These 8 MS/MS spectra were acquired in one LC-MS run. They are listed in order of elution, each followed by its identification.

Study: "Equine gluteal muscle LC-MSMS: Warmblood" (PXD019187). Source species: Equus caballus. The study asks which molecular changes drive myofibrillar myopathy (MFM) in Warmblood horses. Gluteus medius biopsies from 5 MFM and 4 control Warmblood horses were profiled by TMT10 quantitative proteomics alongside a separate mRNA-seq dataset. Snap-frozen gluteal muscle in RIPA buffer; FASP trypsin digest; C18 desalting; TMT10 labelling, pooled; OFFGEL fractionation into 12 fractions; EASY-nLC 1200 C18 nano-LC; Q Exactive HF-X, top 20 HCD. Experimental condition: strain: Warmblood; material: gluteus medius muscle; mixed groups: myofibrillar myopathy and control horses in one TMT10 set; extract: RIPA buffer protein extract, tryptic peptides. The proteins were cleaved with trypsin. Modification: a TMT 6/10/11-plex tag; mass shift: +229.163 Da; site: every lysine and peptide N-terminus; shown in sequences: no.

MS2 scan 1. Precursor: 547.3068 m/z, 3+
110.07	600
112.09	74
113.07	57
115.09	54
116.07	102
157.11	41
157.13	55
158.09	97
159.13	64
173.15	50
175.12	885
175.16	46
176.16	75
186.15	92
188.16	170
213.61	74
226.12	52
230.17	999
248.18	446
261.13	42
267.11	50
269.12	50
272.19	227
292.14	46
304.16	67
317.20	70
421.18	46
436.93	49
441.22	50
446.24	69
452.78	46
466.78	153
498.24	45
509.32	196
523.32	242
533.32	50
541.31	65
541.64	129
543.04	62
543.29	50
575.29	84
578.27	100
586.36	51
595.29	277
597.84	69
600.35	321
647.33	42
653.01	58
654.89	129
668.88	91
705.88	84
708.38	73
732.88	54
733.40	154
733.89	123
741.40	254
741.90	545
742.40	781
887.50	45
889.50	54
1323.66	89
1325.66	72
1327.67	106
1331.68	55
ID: SEEKLPGHER 99%
Interpreted peaks:
110.07	600	immonium H
112.09	74	immonium R-NH3
113.07	57	?
115.09	54	?
116.07	102	?
157.11	41	y(1)-H2O
157.13	55	?
158.09	97	y(1)-NH3
159.13	64	?
173.15	50	?
175.12	885	y(1)
175.16	46	?
176.16	75	?
186.15	92	?
188.16	170	?
213.61	74	?
226.12	52	?
230.17	999	tag ion
248.18	446	?
261.13	42	?
267.11	50	?
269.12	50	?
272.19	227	?
292.14	46	int PGH
304.16	67	y(2)
317.20	70	b(1)
421.18	46	int PGHE
436.93	49	?
441.22	50	y(3)
446.24	69	b(2)
452.78	46	?
466.78	153	b(4)++
498.24	45	y(4)
509.32	196	?
523.32	242	b(5)++
533.32	50	y(7)++
541.31	65	prec-H2O+++
541.64	129	prec-NH3+++
543.04	62	?
543.29	50	?
575.29	84	b(3)
578.27	100	y(5)-NH3
586.36	51	?
595.29	277	y(5)
597.84	69	y(8)++
600.35	321	b(7)++
647.33	42	?
653.01	58	?
654.89	129	?
668.88	91	b(8)++
705.88	84	?
708.38	73	y(6)
732.88	54	?
733.40	154	?
733.89	123	?
741.40	254	?
741.90	545	?
742.40	781	?
887.50	45	?
889.50	54	?
1323.66	89	?
1325.66	72	?
1327.67	106	?
1331.68	55	?

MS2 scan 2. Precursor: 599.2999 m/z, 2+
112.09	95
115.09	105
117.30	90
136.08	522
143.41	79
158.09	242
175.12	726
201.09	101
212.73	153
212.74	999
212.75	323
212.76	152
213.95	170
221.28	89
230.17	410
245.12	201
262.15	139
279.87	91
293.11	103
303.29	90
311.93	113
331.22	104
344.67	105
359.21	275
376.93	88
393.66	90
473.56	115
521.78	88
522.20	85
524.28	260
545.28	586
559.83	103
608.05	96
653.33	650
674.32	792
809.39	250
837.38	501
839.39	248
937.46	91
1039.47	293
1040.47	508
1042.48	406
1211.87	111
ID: EADEYVSR 99%
Interpreted peaks:
112.09	95	immonium R-NH3
115.09	105	?
117.30	90	?
136.08	522	immonium Y
143.41	79	?
158.09	242	y(1)-NH3
175.12	726	y(1)
201.09	101	?
212.73	153	?
212.74	999	?
212.75	323	?
212.76	152	?
213.95	170	?
221.28	89	?
230.17	410	tag ion
245.12	201	y(2)-NH3
262.15	139	y(2)
279.87	91	?
293.11	103	int EY
303.29	90	?
311.93	113	?
331.22	104	a(1)
344.67	105	?
359.21	275	b(1)
376.93	88	?
393.66	90	?
473.56	115	?
521.78	88	?
522.20	85	?
524.28	260	y(4)
545.28	586	b(3)
559.83	103	?
608.05	96	?
653.33	650	y(5)
674.32	792	b(4)
809.39	250	a(5)
837.38	501	b(5)
839.39	248	y(7)
937.46	91	?
1039.47	293	?
1040.47	508	?
1042.48	406	?
1211.87	111	?

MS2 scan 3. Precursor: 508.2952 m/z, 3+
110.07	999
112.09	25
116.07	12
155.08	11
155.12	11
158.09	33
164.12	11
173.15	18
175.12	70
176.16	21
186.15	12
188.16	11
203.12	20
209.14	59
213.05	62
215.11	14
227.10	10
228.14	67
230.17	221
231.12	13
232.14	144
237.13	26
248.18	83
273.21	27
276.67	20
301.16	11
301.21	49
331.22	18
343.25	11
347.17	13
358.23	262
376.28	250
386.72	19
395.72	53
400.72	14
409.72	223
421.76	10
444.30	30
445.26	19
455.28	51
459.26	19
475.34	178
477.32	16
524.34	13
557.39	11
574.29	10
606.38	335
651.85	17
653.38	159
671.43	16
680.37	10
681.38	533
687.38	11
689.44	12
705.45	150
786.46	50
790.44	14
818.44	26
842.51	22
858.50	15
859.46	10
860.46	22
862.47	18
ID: AGPPEHVMVK 99%
Interpreted peaks:
110.07	999	immonium H
112.09	25	?
116.07	12	?
155.08	11	int GP
155.12	11	?
158.09	33	?
164.12	11	?
173.15	18	?
175.12	70	?
176.16	21	?
186.15	12	?
188.16	11	?
203.12	20	int VM-CO
209.14	59	int HV-CO
213.05	62	?
215.11	14	?
227.10	10	int PE
228.14	67	?
230.17	221	tag ion
231.12	13	int VM
232.14	144	?
237.13	26	int HV
248.18	83	?
273.21	27	a(1)
276.67	20	?
301.16	11	?
301.21	49	b(1)
331.22	18	?
343.25	11	?
347.17	13	?
358.23	262	b(2)
376.28	250	y(1)
386.72	19	?
395.72	53	?
400.72	14	b(6)-H2O++
409.72	223	b(6)++
421.76	10	y(5)++
444.30	30	?
445.26	19	?
455.28	51	b(3)
459.26	19	b(7)++
475.34	178	y(2)
477.32	16	?
524.34	13	?
557.39	11	?
574.29	10	?
606.38	335	y(3)
651.85	17	?
653.38	159	a(5)
671.43	16	?
680.37	10	?
681.38	533	b(5)
687.38	11	?
689.44	12	?
705.45	150	y(4)
786.46	50	?
790.44	14	a(6)
818.44	26	b(6)
842.51	22	y(5)
858.50	15	?
859.46	10	?
860.46	22	?
862.47	18	?

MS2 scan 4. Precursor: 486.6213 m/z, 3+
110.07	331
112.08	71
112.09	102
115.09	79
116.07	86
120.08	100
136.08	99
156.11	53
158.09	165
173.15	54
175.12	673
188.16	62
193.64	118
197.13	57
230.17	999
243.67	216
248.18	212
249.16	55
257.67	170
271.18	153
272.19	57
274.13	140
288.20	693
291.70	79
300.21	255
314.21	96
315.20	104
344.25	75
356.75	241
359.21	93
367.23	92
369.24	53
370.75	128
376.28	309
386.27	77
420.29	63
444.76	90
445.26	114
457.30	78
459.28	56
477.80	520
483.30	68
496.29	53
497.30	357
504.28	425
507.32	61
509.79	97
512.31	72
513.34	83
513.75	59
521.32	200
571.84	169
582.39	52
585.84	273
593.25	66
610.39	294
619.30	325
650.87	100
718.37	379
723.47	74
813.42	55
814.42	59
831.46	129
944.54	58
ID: RQIIVDSEIR 99%
Interpreted peaks:
110.07	331	?
112.08	71	?
112.09	102	immonium R-NH3
115.09	79	?
116.07	86	?
120.08	100	?
136.08	99	?
156.11	53	?
158.09	165	y(1)-NH3
173.15	54	?
175.12	673	y(1)
188.16	62	?
193.64	118	b(1)++
197.13	57	?
230.17	999	tag ion
243.67	216	?
248.18	212	?
249.16	55	b(2)-NH3++
257.67	170	b(2)++
271.18	153	y(2)-NH3
272.19	57	?
274.13	140	?
288.20	693	y(2)
291.70	79	?
300.21	255	?
314.21	96	b(3)++
315.20	104	?
344.25	75	?
356.75	241	?
359.21	93	?
367.23	92	?
369.24	53	?
370.75	128	b(4)++
376.28	309	?
386.27	77	b(1)
420.29	63	b(5)++
444.76	90	?
445.26	114	?
457.30	78	?
459.28	56	?
477.80	520	b(6)++
483.30	68	?
496.29	53	?
497.30	357	b(2)-NH3
504.28	425	y(4)
507.32	61	?
509.79	97	?
512.31	72	b(7)-H2O++
513.34	83	?
513.75	59	?
521.32	200	b(7)++
571.84	169	?
582.39	52	?
585.84	273	b(8)++
593.25	66	?
610.39	294	b(3)-NH3
619.30	325	y(5)
650.87	100	?
718.37	379	y(6)
723.47	74	b(4)-NH3
813.42	55	?
814.42	59	?
831.46	129	y(7)
944.54	58	y(8)

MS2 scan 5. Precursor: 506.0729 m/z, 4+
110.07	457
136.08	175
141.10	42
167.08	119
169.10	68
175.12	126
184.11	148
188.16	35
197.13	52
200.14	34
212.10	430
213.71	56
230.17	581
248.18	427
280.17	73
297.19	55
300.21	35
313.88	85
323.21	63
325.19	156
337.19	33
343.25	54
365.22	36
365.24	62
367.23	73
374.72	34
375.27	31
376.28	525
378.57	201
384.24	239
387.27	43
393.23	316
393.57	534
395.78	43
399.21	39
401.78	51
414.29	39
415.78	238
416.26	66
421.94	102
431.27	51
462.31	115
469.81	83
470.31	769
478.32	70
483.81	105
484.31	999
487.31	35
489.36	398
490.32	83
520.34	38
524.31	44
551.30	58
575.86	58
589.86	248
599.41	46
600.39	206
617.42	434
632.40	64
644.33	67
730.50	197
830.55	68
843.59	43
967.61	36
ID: KVSGHPNIIQLK 99%
Interpreted peaks:
110.07	457	immonium H
136.08	175	?
141.10	42	?
167.08	119	?
169.10	68	?
175.12	126	?
184.11	148	int PN-CO
188.16	35	?
197.13	52	?
200.14	34	?
212.10	430	int PN
213.71	56	?
230.17	581	tag ion
248.18	427	?
280.17	73	?
297.19	55	?
300.21	35	?
313.88	85	?
323.21	63	b(5)+++
325.19	156	int PNI
337.19	33	?
343.25	54	?
365.22	36	?
365.24	62	?
367.23	73	?
374.72	34	?
375.27	31	?
376.28	525	y(1)
378.57	201	?
384.24	239	?
387.27	43	b(3)++
393.23	316	?
393.57	534	b(7)+++
395.78	43	?
399.21	39	?
401.78	51	?
414.29	39	?
415.78	238	b(4)++
416.26	66	?
421.94	102	?
431.27	51	b(8)+++
462.31	115	?
469.81	83	?
470.31	769	?
478.32	70	?
483.81	105	?
484.31	999	b(5)++
487.31	35	?
489.36	398	y(2)
490.32	83	?
520.34	38	?
524.31	44	?
551.30	58	?
575.86	58	?
589.86	248	b(7)++
599.41	46	y(3)-H2O
600.39	206	y(3)-NH3
617.42	434	y(3)
632.40	64	?
644.33	67	?
730.50	197	y(4)
830.55	68	b(4)
843.59	43	y(5)
967.61	36	b(5)

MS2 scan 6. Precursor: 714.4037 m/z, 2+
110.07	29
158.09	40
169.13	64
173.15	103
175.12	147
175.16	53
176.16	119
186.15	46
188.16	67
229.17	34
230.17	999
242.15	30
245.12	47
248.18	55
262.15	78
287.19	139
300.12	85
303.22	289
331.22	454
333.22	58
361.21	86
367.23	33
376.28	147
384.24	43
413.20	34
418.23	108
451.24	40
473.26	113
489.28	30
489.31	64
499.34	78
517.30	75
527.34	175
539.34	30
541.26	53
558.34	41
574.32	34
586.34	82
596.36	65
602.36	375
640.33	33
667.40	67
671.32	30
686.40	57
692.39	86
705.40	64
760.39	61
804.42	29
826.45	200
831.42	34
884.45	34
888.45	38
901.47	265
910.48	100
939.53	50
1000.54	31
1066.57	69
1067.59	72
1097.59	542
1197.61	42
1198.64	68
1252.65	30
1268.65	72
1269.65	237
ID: TPVPSDIQVSR 99%
Interpreted peaks:
110.07	29	?
158.09	40	y(1)-NH3
169.13	64	?
173.15	103	?
175.12	147	y(1)
175.16	53	?
176.16	119	?
186.15	46	?
188.16	67	?
229.17	34	?
230.17	999	tag ion
242.15	30	int IQ
245.12	47	y(2)-NH3
248.18	55	?
262.15	78	y(2)
287.19	139	?
300.12	85	int PSD
303.22	289	a(1)
331.22	454	b(1)
333.22	58	?
361.21	86	?
367.23	33	?
376.28	147	?
384.24	43	?
413.20	34	int PSDI
418.23	108	?
451.24	40	y(8)++
473.26	113	?
489.28	30	y(4)
489.31	64	?
499.34	78	a(3)
517.30	75	?
527.34	175	b(3)
539.34	30	?
541.26	53	int PSDIQ
558.34	41	?
574.32	34	?
586.34	82	?
596.36	65	?
602.36	375	y(5)
640.33	33	int PSDIQV
667.40	67	?
671.32	30	?
686.40	57	?
692.39	86	?
705.40	64	prec-H2O++
760.39	61	?
804.42	29	y(7)
826.45	200	b(6)
831.42	34	?
884.45	34	y(8)-NH3
888.45	38	?
901.47	265	y(8)
910.48	100	?
939.53	50	b(7)
1000.54	31	y(9)
1066.57	69	?
1067.59	72	b(8)
1097.59	542	y(10)
1197.61	42	?
1198.64	68	?
1252.65	30	?
1268.65	72	?
1269.65	237	?
Likely co-fragmented peptide: MGVGGEAGYK (2+), giving y(1) 376.28, b(2) 418.23, b(3) 517.30, y(2) 539.34, b(4) 574.32, y(3) 596.36, y(4) 667.40, b(6) 760.39, b(7) 831.42, b(8) 888.45, y(7) 910.48, y(9) 1066.57

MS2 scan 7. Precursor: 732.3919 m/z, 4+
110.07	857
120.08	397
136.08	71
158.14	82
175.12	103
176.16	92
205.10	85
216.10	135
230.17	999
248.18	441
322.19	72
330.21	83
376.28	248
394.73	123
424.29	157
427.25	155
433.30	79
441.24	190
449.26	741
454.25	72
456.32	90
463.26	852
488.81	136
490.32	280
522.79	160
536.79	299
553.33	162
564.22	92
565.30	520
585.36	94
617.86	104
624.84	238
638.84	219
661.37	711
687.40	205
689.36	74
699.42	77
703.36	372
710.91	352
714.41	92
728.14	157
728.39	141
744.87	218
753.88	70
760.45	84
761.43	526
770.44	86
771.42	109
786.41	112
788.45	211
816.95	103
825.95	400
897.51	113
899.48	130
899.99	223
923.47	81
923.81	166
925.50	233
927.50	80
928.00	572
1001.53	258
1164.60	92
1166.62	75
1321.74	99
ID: RATETHFGFETVSEEEKGGK 99%
Interpreted peaks:
110.07	857	immonium H
120.08	397	immonium F
136.08	71	?
158.14	82	?
175.12	103	?
176.16	92	?
205.10	85	int FG
216.10	135	?
230.17	999	tag ion
248.18	441	?
322.19	72	?
330.21	83	?
376.28	248	y(1)
394.73	123	b(5)++
424.29	157	y(4)++
427.25	155	?
433.30	79	y(2)
441.24	190	?
449.26	741	?
454.25	72	b(6)-H2O++
456.32	90	?
463.26	852	b(6)++
488.81	136	y(5)++
490.32	280	y(3)
522.79	160	?
536.79	299	b(7)++
553.33	162	y(6)++
564.22	92	?
565.30	520	b(8)++
585.36	94	?
617.86	104	y(7)++
624.84	238	?
638.84	219	b(9)++
661.37	711	y(8)++
687.40	205	b(4)
689.36	74	?
699.42	77	?
703.36	372	b(10)++
710.91	352	y(9)++
714.41	92	?
728.14	157	prec-NH3++++
728.39	141	prec-NH3++++ isotope
744.87	218	b(11)-H2O++
753.88	70	b(11)++
760.45	84	a(5)
761.43	526	y(10)++
770.44	86	b(5)-H2O
771.42	109	b(5)-NH3
786.41	112	?
788.45	211	b(5)
816.95	103	y(11)-H2O++
825.95	400	y(11)++
897.51	113	a(6)
899.48	130	y(12)++
899.99	223	y(12)++ isotope
923.47	81	?
923.81	166	?
925.50	233	b(6)
927.50	80	?
928.00	572	y(13)++
1001.53	258	y(14)++
1164.60	92	?
1166.62	75	?
1321.74	99	y(8)

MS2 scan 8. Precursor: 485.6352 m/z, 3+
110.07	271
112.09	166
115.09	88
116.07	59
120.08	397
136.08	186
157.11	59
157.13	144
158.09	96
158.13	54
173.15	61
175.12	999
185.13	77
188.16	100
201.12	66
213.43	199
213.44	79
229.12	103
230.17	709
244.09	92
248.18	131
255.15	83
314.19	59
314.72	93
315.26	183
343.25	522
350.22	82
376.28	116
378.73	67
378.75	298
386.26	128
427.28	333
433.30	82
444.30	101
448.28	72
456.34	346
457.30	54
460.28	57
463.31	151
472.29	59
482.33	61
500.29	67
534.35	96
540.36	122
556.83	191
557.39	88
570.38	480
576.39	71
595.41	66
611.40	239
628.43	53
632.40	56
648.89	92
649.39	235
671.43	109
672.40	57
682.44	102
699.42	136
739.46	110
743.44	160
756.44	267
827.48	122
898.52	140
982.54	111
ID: IINEGAAILRR 99%
Interpreted peaks:
110.07	271	?
112.09	166	immonium R-NH3
115.09	88	?
116.07	59	?
120.08	397	?
136.08	186	?
157.11	59	y(1)-H2O
157.13	144	int AI-CO
158.09	96	y(1)-NH3
158.13	54	?
173.15	61	?
175.12	999	y(1)
185.13	77	int AI
188.16	100	?
201.12	66	?
213.43	199	?
213.44	79	?
229.12	103	?
230.17	709	tag ion
244.09	92	int NE
248.18	131	?
255.15	83	?
314.19	59	y(2)-NH3
314.72	93	y(5)++
315.26	183	a(1)
343.25	522	b(1)
350.22	82	?
376.28	116	?
378.73	67	?
378.75	298	y(7)++
386.26	128	?
427.28	333	y(3)-NH3
433.30	82	?
444.30	101	y(3)
448.28	72	?
456.34	346	b(2)
457.30	54	?
460.28	57	?
463.31	151	?
472.29	59	?
482.33	61	?
500.29	67	y(9)++
534.35	96	?
540.36	122	y(4)-NH3
556.83	191	y(10)++
557.39	88	y(4)
570.38	480	b(3)
576.39	71	?
595.41	66	?
611.40	239	y(5)-NH3
628.43	53	y(5)
632.40	56	?
648.89	92	?
649.39	235	?
671.43	109	a(4)
672.40	57	?
682.44	102	y(6)-NH3
699.42	136	b(4)
739.46	110	y(7)-NH3
743.44	160	?
756.44	267	b(5)
827.48	122	b(6)
898.52	140	b(7)
982.54	111	y(9)-NH3